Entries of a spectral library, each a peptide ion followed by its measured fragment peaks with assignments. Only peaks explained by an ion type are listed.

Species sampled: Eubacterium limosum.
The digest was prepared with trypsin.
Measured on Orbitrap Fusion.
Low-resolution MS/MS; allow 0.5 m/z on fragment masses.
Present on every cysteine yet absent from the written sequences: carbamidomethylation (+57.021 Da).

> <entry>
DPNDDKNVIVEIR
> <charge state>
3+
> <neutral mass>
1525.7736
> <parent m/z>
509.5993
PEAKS
213.18 , 4 <b2>
288.19 , 20 <y2>
315.31 , 24 <y5^2>
417.21 , 27 <y3>
418.19 , 4 <y3 isotope>
449.76 , 71 <b8^2>
471.55 , 11 <y12^3>
497.47 , 33 <b9-H2O^2>
503.51 , 48 <precursor-H2O^3>
516.31 , 100 <y4>
517.32 , 21 <y4 isotope>
543.30 , 4 <y9^2>
555.92 , 17 <b10^2>
620.44 , 7 <b11^2>
629.38 , 46 <y5>
630.47 , 19 <y5 isotope>
657.70 , 10 <y11^2>
685.27 , 7 <b6>
799.34 , 10 <b7>
800.28 , 5 <b7 isotope>
898.35 , 47 <b8>
899.41 , 18 <b8 isotope>
1011.49 , 7 <b9>
Reliability: 99%

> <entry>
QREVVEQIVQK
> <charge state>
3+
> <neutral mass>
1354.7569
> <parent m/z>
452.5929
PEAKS
275.25 , 10 <y2>
308.26 , 7 <y5^2>
371.45 , 34 <b6^2>
374.27 , 18 <y3>
422.39 , 19 <y7^2>
435.33 , 18 <b7^2>
446.75 , 100 <precursor-H2O^3>
487.46 , 10 <y4>
491.94 , 28 <b8^2>
513.32 , 16 <b4>
541.22 , 16 <b9^2>
605.40 , 31 <b10^2 or y10-H2O^2>
615.43 , 15 <y5>
744.51 , 11 <y6>
Reliability: 99%